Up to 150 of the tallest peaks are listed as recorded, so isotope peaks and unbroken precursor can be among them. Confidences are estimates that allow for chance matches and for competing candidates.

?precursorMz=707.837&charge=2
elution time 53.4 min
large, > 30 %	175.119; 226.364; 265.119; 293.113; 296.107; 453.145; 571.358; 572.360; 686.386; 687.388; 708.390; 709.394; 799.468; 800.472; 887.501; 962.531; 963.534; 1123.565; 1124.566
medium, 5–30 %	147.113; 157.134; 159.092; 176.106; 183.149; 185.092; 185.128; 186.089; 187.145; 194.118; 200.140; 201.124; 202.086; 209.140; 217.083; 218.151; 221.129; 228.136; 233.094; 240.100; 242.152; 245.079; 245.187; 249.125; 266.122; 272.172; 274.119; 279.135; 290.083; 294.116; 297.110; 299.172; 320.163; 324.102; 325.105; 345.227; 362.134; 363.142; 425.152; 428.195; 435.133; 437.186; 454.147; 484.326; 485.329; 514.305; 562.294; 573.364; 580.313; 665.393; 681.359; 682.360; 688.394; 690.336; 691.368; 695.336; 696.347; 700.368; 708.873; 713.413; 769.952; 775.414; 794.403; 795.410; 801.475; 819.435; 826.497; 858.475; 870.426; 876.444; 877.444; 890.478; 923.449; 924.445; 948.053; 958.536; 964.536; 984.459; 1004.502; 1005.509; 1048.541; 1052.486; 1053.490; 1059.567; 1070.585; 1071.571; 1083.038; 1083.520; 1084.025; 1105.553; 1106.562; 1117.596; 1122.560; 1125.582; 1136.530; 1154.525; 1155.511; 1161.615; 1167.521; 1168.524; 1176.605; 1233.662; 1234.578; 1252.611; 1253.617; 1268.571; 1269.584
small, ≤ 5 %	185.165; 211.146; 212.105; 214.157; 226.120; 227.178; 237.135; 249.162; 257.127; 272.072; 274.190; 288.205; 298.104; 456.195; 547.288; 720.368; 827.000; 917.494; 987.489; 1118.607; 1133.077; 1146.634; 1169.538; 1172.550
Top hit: YEC[+57.0215]YLDSPLVR, near certain, 99%
Elemental formula: C63H95N15O20S
Theoretical neutral mass: 1413.6599 Da
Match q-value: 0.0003
Organism: Homo sapiens
Precursor neutral mass: 1413.659 Da
Order taken from the database: Y1-E2, P8-L9
Interpreted peaks:
571.358 → y5
686.386 → y6
265.119 → a2
799.468 → y7
293.113 → b2
572.360 → y5 M+1
962.531 → y8
175.119 → y1
453.145 → b3
1122.560 → y9
266.122 → a2 M+1
484.326 → y4
454.147 → b3 M+1
294.116 → b2 M+1
485.329 → y4 M+1
573.364 → y5 M+2
437.186 → C[+57.0215]YL internal
1234.578 → y10-NH3
435.133 → b3-H2O
425.152 → a3
274.190 → y2
Likely also present: IANLQTDLSDGLR, charge 2, m/z 708.37; its peaks: b2 185.128, y2 288.205, b3 299.172, y3 345.227, y5 547.288, y8 876.444, y9 1004.502

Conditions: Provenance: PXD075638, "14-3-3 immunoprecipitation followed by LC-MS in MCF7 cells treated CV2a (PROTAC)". Sample organism: Homo sapiens. Conditions of this sample: strain: MCF7; material: cells; extract: pan-14-3-3 immunoprecipitation. The proteins were cleaved with trypsin. Tandem mass spectra were obtained on Orbitrap Exploris 480 by means of HCD fragmentation.